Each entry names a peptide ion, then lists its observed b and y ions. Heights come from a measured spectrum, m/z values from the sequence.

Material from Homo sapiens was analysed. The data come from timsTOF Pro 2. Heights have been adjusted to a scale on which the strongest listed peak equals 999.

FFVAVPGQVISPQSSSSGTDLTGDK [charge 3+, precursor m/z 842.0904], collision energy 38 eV
267.150	684	y5++
295.144	293	b2+
319.161	652	y3+
394.213	304	b3+
420.209	391	y4+
465.250	570	b4+
533.293	554	y5+
564.318	999	b5+
641.792	532	y13++
661.371	489	b6+
690.318	538	y14++
718.392	185	b7+
733.834	478	y15++
749.368	277	y7+
806.389	130	y8+
846.451	576	b8+
893.421	201	y9+
932.450	326	y19++
945.519	652	b9+
980.453	434	y10+
980.977	852	y20++
1030.511	841	y21++
1058.603	255	b10+
1067.485	478	y11+
1154.517	244	y12+
1379.629	49	y14+
1466.661	266	y15+

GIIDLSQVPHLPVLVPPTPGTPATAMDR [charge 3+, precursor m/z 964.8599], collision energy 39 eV
512.308	668	b5+
656.322	999	y13++
685.396	472	b13++
741.938	643	b14++
826.467	282	b8+
1034.056	631	y20++
1083.591	680	y21++
1147.620	472	y22++
1311.636	233	y13+

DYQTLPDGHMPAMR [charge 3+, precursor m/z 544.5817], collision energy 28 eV
371.678	682	y6++
400.189	999	y7++
474.249	416	y4+
506.229	541	y9++
562.771	516	y10++
605.290	500	y5+
613.294	541	y11++
621.288	682	b5+
677.324	150	y12++
914.397	699	y8+
1011.450	275	y9+

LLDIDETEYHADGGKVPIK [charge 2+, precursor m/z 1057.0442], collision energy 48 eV
342.202	627	b3+
357.250	500	y3+
570.313	999	b5+
698.456	842	y7+
699.356	529	b6+
800.404	852	b7+
813.483	617	y8+
884.520	431	y9+
1021.579	382	y10+
1184.642	627	y11+
1658.802	88	y15+

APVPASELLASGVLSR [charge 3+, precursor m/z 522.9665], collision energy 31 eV
237.655	39	y4++
262.151	16	y2+
268.166	21	b3+
309.682	27	y6++
365.218	68	b4+
375.235	17	y3+
436.255	18	b5+
458.285	20	y9++
474.303	61	y4+
523.287	22	b6+
531.325	381	y5+
566.322	29	y11++
618.357	664	y6+
650.367	25	y13++
652.330	398	b7+
689.394	999	y7+
699.901	30	y14++
748.428	16	y15++
765.414	520	b8+
802.478	140	y8+
878.498	128	b9+
915.562	34	y9+
949.535	34	b10+
1036.567	16	b11+
1044.605	16	y10+
1093.589	23	b12+
1131.637	24	y11+
1192.657	20	b13+
1202.674	11	y12+

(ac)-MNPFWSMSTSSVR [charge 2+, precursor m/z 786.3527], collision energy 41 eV
385.154	350	b3+
532.222	350	b4+
636.331	350	y6+
718.302	350	b5+
767.372	930	y7+
854.404	999	y8+
1040.483	356	y9+
1187.551	379	y10+
1284.604	362	y11+

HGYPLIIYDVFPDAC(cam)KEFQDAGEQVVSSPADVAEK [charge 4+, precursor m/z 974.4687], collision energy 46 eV
397.732	618	b7++
446.261	370	y4+
536.777	601	b9++
568.288	254	b5+
586.311	552	b10++
632.325	177	y6+
659.845	480	b11++
681.372	364	b6+
729.378	629	y7+
794.456	359	b7+
801.386	298	y16++
816.410	309	y8+
903.442	558	y9+
957.519	265	b8+
1002.510	999	y10+
1009.988	381	b17++
1072.546	254	b9+
1083.522	579	b18++
1101.579	353	y11+
1147.534	519	y21++
1147.551	331	b19++
1171.615	298	b10+
1205.065	513	b20++
1229.637	524	y12+
1240.583	414	b21++
1269.094	409	b22++
1289.092	226	y24++
1318.683	348	b11+
1333.615	579	b23++
1397.645	729	b24++
1412.161	243	y26++
1469.674	370	y27++

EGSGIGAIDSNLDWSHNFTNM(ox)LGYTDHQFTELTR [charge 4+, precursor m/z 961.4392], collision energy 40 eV
331.125	465	b4+
389.251	397	y3+
444.209	801	b5+
501.230	503	b6+
572.267	206	b7+
619.341	885	y5+
624.304	953	y10++
685.352	297	b8+
800.378	480	b9+
921.428	999	y15++
1171.037	275	y19++
1229.564	465	b13+
1415.644	69	b14+

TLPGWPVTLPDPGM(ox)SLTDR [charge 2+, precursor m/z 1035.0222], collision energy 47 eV
504.278	550	y4+
555.293	999	b5+
751.414	57	b7+
892.419	221	y8+
965.545	322	b9+
1104.499	550	y10+
1177.625	500	b11+
1217.583	329	y11+
1417.699	120	y13+

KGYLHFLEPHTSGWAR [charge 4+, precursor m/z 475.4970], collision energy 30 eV
407.701	750	y7++
456.228	481	y8++
489.257	493	y4+
576.289	314	y5+
577.291	326	y10++
599.330	493	b5+
650.825	322	y11++
677.337	999	y6+
746.398	318	b6+
814.395	220	y7+
827.412	342	b14++
857.428	322	y14++
859.482	179	b7+
911.448	277	y8+
988.525	188	b8+
1040.491	228	y9+
1153.575	224	y10+

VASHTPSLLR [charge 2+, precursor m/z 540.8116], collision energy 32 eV
496.251	843	b5+
585.372	999	y5+
686.420	786	y6+
823.478	532	y7+
906.504	311	b9+
910.510	156	y8+
981.548	352	y9+

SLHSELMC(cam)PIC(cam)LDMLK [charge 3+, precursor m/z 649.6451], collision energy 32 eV
338.182	444	b3+
390.193	352	y6++
391.237	357	y3+
425.214	483	b4+
446.735	43	y7++
479.710	381	b8++
495.262	830	y8++
506.264	328	y4+
554.257	589	b5+
575.277	999	y9++
584.778	449	b10++
619.348	459	y5+
667.341	671	b6+
778.849	560	b13++
779.379	154	y6+
798.381	820	b7+
873.906	400	y14++
892.463	232	y7+
900.911	328	b15++
930.448	473	y15++
958.412	709	b8+
989.516	796	y8+
1149.547	198	y9+
1168.549	333	b10+

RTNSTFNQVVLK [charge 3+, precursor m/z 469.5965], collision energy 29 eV
354.177	272	b6++
372.199	699	b3+
458.334	427	y4+
459.231	445	b4+
560.279	881	b5+
586.392	599	y5+
700.435	999	y6+
707.347	681	b6+
847.504	826	y7+
949.449	818	b8+
1035.583	82	y9+